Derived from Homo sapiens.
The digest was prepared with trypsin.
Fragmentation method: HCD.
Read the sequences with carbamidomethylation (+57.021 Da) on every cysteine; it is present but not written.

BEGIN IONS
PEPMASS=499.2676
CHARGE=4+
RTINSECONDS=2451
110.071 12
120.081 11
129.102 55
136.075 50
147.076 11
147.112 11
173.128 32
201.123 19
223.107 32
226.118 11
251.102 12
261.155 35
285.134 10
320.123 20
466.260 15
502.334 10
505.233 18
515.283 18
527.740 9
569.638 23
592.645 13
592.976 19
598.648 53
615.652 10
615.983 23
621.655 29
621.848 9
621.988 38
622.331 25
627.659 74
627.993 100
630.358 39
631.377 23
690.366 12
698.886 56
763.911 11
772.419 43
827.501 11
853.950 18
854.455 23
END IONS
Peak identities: {"y15³⁺ 13C": 627.99, "y15³⁺": 627.66, "y11²⁺": 698.89, "y1-H2O": 129.10, "y14³⁺": 598.65, "imm. Y": 136.08, "y12²⁺": 772.42, "y10²⁺": 630.36, "y2": 261.16, "a2": 173.13, "internal SY-CO": 223.11, "y5": 631.38, "y13³⁺": 569.64, "y13²⁺ 13C": 854.46, "b2": 201.12, "y12³⁺": 515.28, "y13²⁺": 853.95, "y11³⁺": 466.26, "internal SY": 251.10, "imm. H": 110.07, "y1": 147.11, "imm. F": 120.08, "y12-NH3²⁺": 763.91, "y7": 827.50, "y4": 502.33, "internal FH": 285.13, "y10-NH3²⁺": 621.85}
Candidates, best first:
1. LSSYFHFREPVELKNK [secure]
Modifications: none; Chemical formula: C93H140N24O25; Matched intensity: 77%; Bond coverage: 11 of 15; Protein: Radial spoke head protein 9 homolog (RSPH9, Q9H1X1); Location: 184-199; Precursor neutral mass: 1993.041 Da